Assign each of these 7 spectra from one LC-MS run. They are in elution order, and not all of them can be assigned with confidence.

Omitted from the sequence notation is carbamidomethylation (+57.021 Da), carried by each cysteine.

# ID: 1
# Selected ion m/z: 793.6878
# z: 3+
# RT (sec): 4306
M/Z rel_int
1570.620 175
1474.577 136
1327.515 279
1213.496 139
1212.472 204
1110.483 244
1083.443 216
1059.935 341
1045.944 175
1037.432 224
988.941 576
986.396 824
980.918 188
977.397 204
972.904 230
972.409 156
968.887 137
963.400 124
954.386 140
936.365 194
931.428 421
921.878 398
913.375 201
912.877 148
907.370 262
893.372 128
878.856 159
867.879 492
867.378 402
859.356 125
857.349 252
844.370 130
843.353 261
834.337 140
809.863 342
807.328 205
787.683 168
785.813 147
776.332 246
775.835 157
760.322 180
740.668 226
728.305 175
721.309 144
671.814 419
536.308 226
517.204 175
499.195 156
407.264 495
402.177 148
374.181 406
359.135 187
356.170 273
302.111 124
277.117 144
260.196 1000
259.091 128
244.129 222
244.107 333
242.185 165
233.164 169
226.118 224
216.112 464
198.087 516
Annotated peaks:
b3-H2O+: 198.087
int(GW-CO): 216.112
y2-H2O+: 242.185
int(GW): 244.107
int(DK): 244.129
int(EE): 259.091
y2+: 260.196
int(FE): 277.117
int(WD): 302.111
int(GWD): 359.135
a4+: 374.181
b4+: 402.177
y3+: 407.264
b5-H2O+: 499.195
b5+: 517.204
y4+: 536.308
y10++: 671.814
y17+++: 740.668
b7+: 760.322
b13++: 775.835
b13++ isotope: 776.332
parent-NH3+++: 787.683
y12++: 809.863
b14++: 857.349
y13++: 867.378
y13++ isotope: 867.879
b15-H2O++: 912.877
b15-NH3++: 913.375
b15++: 921.878
y14++: 931.428
b16-H2O++: 977.397
b16++: 986.396
y15++: 988.941
b17++: 1059.935
y17++: 1110.483
Ranking:
* GTGWDKDFEERDNYEEFLK picked at isotope +1: 0.99
Elemental formula: C106H148N26O37 | Theoretical neutral mass: 2377.0499 Da | Explained intensity: 68% | Bond coverage: 11 of 18 | Taxon: Nitrospira moscoviensis | Precursor neutral mass: 2378.042 Da (M+1 peak)

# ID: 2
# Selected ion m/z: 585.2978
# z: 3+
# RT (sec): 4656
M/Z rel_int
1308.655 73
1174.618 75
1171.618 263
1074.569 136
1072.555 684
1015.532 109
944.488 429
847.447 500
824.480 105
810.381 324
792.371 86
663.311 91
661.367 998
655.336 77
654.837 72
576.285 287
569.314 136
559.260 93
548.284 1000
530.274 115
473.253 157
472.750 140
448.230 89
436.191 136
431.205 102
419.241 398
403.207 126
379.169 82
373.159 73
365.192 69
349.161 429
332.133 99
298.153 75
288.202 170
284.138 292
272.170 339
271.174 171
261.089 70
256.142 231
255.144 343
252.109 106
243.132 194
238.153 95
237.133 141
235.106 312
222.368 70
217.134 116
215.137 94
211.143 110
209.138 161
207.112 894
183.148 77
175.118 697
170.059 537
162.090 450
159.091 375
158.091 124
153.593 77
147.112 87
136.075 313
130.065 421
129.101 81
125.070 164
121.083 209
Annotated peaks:
y1-NH3+: 158.091
immonium W: 159.091
y1+: 175.118
a2+: 207.112
int(HV-CO): 209.138
int(LE-CO): 215.137
b2+: 235.106
int(HV): 237.133
int(LE): 243.132
int(NH): 252.109
int(PW-CO): 256.142
int(EM): 261.089
y2-NH3+: 271.174
int(PW): 284.138
y2+: 288.202
int(PNH): 349.161
int(HVGA): 365.192
y3+: 419.241
int(SPNH): 436.191
int(PNHV): 448.230
y7++: 472.750
y7++ isotope: 473.253
y4-H2O+: 530.274
y4+: 548.284
int(PNHVGA): 576.285
y11++: 654.837
y11++ isotope: 655.336
y5+: 661.367
b8-H2O+: 792.371
b8+: 810.381
y6+: 847.447
y7+: 944.488
y8+: 1015.532
y9+: 1072.555
y10+: 1171.618
Ranking:
* FSPNHVGAPWLEMIR: 0.99
Elemental formula: C81H120N22O20S | Theoretical neutral mass: 1752.8770 Da | Explained intensity: 69% | Bond coverage: 12 of 14 | Taxon: Nitrospira moscoviensis | Precursor neutral mass: 1752.872 Da | Specificity: one end was not made by the enzyme

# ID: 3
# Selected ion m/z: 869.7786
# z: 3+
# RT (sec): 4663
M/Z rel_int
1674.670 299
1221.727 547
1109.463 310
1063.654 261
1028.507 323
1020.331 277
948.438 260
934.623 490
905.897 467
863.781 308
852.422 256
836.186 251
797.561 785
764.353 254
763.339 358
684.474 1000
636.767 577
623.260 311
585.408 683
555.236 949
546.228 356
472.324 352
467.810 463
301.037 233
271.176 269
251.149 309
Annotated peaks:
int(HL): 251.149
y2-NH3+: 271.176
y8++: 467.810
y4+: 472.324
b9-H2O++: 546.228
b9++: 555.236
y5+: 585.408
b10++: 636.767
y6+: 684.474
b13-H2O++: 763.339
y7+: 797.561
parent-NH3+++: 863.781
y8+: 934.623
y9+: 1063.654
b9+: 1109.463
y11+: 1221.727
Ranking:
* EEAERHQNDYLGTEHLVLAILR picked at isotope +1: 0.90
Elemental formula: C113H180N34O37 | Theoretical neutral mass: 2605.3249 Da | Explained intensity: 73% | Bond coverage: 9 of 21 | Taxon: Nitrospira moscoviensis | Precursor neutral mass: 2606.314 Da (M+1 peak)

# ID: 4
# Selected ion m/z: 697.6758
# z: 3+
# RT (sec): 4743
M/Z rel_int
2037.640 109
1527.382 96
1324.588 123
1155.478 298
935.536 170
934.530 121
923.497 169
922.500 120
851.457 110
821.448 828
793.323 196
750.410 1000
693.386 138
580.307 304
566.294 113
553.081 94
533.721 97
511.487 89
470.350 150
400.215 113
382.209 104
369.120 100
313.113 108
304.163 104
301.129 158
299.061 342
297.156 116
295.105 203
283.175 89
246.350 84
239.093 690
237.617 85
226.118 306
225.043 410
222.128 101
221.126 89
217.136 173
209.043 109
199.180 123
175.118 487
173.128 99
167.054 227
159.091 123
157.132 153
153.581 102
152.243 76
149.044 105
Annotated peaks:
y1+: 175.118
b2+: 301.129
y2+: 304.163
y3-NH3+: 400.215
b11-H2O++: 533.721
y4+: 580.307
y5+: 693.386
y6+: 750.410
b8+: 793.323
y7+: 821.448
y8+: 934.530
y8+ isotope: 935.536
b12+: 1155.478
Ranking:
* YHTGGGYGFSGALAGLYLER picked at isotope +2: 0.90
Elemental formula: C96H137N25O28 | Theoretical neutral mass: 2088.0065 Da | Explained intensity: 43% | Bond coverage: 9 of 19 | Taxon: Nitrospira moscoviensis | Precursor neutral mass: 2090.006 Da (M+2 peak)

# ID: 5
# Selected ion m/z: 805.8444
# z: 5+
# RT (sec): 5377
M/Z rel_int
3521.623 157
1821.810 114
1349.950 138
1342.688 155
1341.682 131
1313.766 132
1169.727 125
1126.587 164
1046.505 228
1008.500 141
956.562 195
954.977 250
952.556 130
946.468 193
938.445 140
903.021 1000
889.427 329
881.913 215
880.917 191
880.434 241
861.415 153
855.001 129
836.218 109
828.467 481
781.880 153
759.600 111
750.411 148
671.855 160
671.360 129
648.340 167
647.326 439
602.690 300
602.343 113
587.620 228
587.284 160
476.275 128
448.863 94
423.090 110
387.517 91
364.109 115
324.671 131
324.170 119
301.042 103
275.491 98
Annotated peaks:
y19+++: 602.343
y8+: 828.467
b16-H2O++: 889.427
y19++: 903.021
b17-NH3++: 946.468
y20++: 952.556
b17++: 954.977
y9+: 956.562
Ranking:
* QNVHTHLQHATAPWSSLLVVPPGATAAALVKPPAGFALR picked at isotope +1: 0.60
* anything else: 0.40
Precursor neutral mass: 4024.186 Da (M+1 peak)

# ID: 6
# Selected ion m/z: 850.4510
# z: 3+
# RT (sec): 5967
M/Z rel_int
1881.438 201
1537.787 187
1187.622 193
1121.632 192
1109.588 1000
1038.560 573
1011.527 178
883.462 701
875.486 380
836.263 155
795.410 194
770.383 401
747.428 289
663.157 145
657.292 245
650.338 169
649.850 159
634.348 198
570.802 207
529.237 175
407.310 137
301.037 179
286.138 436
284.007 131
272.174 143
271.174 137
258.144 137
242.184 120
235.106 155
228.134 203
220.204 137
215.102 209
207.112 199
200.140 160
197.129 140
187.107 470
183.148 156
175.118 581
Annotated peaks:
y1+: 175.118
int(AY-CO): 207.112
int(AY): 235.106
int(LK): 242.184
int(KE): 258.144
y2-NH3+: 271.174
b4+: 529.237
b9++: 570.802
y6+: 634.348
b5+: 657.292
y7+: 747.428
b6+: 770.383
y8+: 875.486
b7+: 883.462
y9+: 1038.560
y10+: 1109.588
b20++: 1187.622
y13+: 1537.787
Ranking:
* QREDQILKEWIAYQLSSATLR picked at isotope +1: 0.99
Elemental formula: C113H182N32O35 | Theoretical neutral mass: 2547.3445 Da | Explained intensity: 60% | Bond coverage: 12 of 20 | Taxon: Nitrospira moscoviensis | Precursor neutral mass: 2548.331 Da (M+1 peak)

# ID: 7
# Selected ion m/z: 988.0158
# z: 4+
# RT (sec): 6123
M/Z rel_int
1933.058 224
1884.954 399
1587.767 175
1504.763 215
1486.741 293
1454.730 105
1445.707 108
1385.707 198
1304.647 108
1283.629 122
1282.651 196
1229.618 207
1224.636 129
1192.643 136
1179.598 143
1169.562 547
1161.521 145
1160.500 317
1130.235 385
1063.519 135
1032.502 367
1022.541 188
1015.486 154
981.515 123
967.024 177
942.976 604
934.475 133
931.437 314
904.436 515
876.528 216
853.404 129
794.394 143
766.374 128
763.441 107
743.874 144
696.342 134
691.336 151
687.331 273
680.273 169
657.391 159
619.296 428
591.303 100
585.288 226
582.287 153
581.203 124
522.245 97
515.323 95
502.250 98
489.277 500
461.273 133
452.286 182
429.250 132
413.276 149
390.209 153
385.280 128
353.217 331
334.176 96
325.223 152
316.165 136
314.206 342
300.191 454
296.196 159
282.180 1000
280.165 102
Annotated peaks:
b3-H2O+: 282.180
int(SLL-H2O): 296.196
b3+: 300.191
int(SLL): 314.206
a4+: 385.280
y3+: 390.209
b4+: 413.276
int(SLLF): 461.273
y4+: 489.277
int(PTWH): 522.245
y11++: 585.288
int(PPTWH): 619.296
b6+: 657.391
y6+: 691.336
y14++: 743.874
y15++: 794.394
y9+: 904.436
y18-NH3++: 934.475
y18++: 942.976
y10-NH3+: 1015.486
y10+: 1032.502
y31+++: 1130.235
y11+: 1169.562
y23++: 1229.618
y12+: 1282.651
y26++: 1385.707
y27-NH3++: 1445.707
y14+: 1486.741
y15+: 1587.767
y18+: 1884.954
Ranking:
* VSLLFPPTWHPSQPYLSLPSLTGFLHQGGVSDVSQR picked at isotope +1: 0.90
Elemental formula: C183H275N47O51 | Theoretical neutral mass: 3947.0370 Da | Explained intensity: 61% | Bond coverage: 16 of 35 | Taxon: Nitrospira moscoviensis | Precursor neutral mass: 3948.034 Da (M+1 peak)

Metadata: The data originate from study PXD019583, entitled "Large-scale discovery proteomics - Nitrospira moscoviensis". Species: Nitrospira moscoviensis. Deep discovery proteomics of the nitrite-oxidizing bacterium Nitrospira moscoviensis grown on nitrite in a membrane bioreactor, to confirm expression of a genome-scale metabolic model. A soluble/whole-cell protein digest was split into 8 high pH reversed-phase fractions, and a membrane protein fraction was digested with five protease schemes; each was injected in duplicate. The sample: run type: fraction series; strain: M-1; genome: NZ_CP011801.1; material: cells; medium: NOB mineral salts medium with nitrite; setting: membrane bioreactor, steady state; extract: soluble protein fraction, high pH reversed-phase fractionated; fraction: high pH fraction 8. Proteolytic enzyme: trypsin. Instrument of acquisition: Q Exactive.